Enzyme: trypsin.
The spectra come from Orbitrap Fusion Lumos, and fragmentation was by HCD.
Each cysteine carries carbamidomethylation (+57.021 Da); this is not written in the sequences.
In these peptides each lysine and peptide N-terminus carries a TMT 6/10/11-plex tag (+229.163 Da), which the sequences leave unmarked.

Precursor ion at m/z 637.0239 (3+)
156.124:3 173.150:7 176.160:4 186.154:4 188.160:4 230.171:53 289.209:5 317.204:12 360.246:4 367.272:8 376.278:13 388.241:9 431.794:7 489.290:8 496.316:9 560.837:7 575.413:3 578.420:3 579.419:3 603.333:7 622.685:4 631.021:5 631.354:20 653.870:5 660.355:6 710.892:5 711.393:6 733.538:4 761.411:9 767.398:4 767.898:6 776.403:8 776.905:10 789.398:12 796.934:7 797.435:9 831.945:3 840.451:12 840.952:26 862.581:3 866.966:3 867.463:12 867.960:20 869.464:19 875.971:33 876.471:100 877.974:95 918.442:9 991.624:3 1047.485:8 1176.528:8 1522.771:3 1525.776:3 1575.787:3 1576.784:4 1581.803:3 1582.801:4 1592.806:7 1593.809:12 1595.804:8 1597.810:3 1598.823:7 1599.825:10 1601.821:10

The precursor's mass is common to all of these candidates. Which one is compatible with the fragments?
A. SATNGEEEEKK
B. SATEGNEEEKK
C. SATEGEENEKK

Candidate A: SATNGEEEEKK. b and y ions matched in the spectrum: 22 for A, 19 for B and 14 for C.

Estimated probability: 99%
Labelled peaks: tag ion (230.17); a1 (289.21); b1 (317.20); a2 (360.25); y2 2+ (367.27); y1 (376.28); b2 (388.24); y3 2+ (431.79); b3 (489.29); y4 2+ (496.32); y5 2+ (560.84); b4 (603.33); precursor-H2O 3+ (631.02); precursor-NH3 3+ (631.35); y7 2+ (653.87); b5 (660.36); y8 2+ (710.89); y8 2+ M+1 (711.39); y2 (733.54); y9 2+ (761.41); b10 2+ (767.40); b10 2+ M+1 (767.90); b6 (789.40); y10 2+ (796.93); y10 2+ M+1 (797.44); y3 (862.58); b7 (918.44); y4 (991.62); b8 (1047.49); b9 (1176.53)